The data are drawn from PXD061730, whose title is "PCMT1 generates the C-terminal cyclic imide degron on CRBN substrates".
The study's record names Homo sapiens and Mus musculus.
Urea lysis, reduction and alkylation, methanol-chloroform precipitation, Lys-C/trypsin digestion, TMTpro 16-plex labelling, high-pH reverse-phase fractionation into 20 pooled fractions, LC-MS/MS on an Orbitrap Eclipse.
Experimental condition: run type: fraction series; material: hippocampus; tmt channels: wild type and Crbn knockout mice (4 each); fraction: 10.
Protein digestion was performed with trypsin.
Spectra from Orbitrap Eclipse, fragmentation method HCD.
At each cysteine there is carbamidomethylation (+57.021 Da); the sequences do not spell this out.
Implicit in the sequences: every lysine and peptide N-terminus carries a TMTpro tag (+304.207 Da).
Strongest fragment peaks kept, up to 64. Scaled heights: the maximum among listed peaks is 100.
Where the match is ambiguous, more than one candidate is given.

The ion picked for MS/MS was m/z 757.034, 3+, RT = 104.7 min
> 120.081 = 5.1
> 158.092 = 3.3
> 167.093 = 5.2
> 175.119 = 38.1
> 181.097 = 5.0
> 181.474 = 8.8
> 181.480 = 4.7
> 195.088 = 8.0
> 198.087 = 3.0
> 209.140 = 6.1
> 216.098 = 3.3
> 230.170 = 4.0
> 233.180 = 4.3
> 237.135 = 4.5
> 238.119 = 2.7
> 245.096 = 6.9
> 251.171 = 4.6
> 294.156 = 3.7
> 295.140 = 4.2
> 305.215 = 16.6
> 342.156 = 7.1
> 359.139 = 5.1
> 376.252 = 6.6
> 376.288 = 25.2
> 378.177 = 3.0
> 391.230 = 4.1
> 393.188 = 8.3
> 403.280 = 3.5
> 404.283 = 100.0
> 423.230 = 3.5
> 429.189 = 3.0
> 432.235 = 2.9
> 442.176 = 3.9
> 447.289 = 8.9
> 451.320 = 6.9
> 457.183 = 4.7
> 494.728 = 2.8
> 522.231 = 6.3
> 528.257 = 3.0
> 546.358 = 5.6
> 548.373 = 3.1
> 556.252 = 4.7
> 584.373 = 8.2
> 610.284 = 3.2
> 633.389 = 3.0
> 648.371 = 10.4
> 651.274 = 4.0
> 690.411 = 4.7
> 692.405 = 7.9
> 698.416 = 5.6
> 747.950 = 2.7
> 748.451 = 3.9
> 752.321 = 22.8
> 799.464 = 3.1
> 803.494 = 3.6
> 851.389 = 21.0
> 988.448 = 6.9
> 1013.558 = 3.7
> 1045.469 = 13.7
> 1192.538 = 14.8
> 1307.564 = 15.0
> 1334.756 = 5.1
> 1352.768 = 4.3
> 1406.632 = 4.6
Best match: VPM(+15.99)NTVDFGHVTEEW(+31.99)R [0.85]; or something unlisted [0.15]
Modified residues: oxidation on M3 and dioxidation on W15; Formula: C93[13C]7H150N24[15N]2O32S; Calculated monoisotopic mass: 2268.0806 Da; Intensity explained: 74%; Backbone bonds with an ion: 13 of 15; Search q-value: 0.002
Annotated peaks: [(404.283, "b(1)"), (175.119, "y(1)"), (376.288, "a(1)"), (752.321, "y(5)"), (851.389, "y(6)"), (305.215, "tag ion"), (1307.564, "y(10)"), (1192.538, "y(9)"), (1045.469, "y(8)"), (648.371, "b(3)"), (393.188, "y(2)"), (584.373, "b(3)-64"), (195.088, "internal-GH"), (342.156, "internal-FGH"), (245.096, "internal-PM(+15.99)"), (988.448, "y(7)"), (522.231, "y(3)"), (209.140, "internal-HV-28"), (698.416, "b(4)-64"), (167.093, "internal-GH-28"), (120.081, "immonium F"), (359.139, "internal-PM(+15.99)N"), (457.183, "internal-DFGH"), (1406.632, "y(11)"), (237.135, "internal-HV"), (651.274, "y(4)"), (1013.558, "b(7)-64"), (294.156, "internal-GHV"), (158.092, "y(1)-17"), (216.098, "internal-NT"), (799.464, "b(5)-64"), (198.087, "internal-NT-18"), (494.728, "y(7)^2")]